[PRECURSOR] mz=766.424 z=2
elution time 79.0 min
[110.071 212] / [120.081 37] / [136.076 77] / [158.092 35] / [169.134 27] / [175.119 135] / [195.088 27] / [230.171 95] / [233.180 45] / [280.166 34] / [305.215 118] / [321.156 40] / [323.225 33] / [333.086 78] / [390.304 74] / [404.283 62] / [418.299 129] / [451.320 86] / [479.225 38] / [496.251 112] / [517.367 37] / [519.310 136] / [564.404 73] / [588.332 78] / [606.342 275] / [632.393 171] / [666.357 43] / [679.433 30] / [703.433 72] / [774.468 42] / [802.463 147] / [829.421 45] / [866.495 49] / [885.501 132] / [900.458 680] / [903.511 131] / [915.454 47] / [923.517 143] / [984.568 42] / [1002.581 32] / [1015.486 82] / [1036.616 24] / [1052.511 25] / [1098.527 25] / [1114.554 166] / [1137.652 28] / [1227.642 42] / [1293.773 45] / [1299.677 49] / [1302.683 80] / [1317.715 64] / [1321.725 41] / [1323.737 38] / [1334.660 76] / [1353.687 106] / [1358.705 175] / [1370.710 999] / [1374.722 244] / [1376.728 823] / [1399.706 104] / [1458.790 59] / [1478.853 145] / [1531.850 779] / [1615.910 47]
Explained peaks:
175.12: y1 +R
496.25: y4 +GTY
666.36: y6 +GI
829.42: y7 +Y
900.46: y8 +A
1015.49: y9 +D
1114.55: y10 +V
418.30: b1 +(+304.21)-I
517.37: b2 +V
632.39: b3 +D
703.43: b4 +A
866.50: b5 +Y
923.52: b6 +G
158.09: y1-NH3
321.16: y2-NH3
479.23: y4-NH3
390.30: a1
1531.85: precursor
136.08: imm(Y)
305.22: cleaved tag
Interpretation: (+304.21)-IVDAYGIGTYR (0.99)
PTMs: a TMTpro tag on the N-terminus
Molecular formula: C64[13C]7H111N15[15N]2O20
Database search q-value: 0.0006
Organism: Rattus norvegicus
Order taken from the database: G8-Y10

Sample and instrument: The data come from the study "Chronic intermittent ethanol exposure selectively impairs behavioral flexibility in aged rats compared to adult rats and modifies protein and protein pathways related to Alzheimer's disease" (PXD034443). Material from Rattus norvegicus was analysed. Sample conditions: material: hippocampus; time: young adult (8 weeks old at start); tmt mix: ethanol gavage and water gavage rats; fraction: 7. Enzyme: trypsin. The instrument used was Q Exactive HF.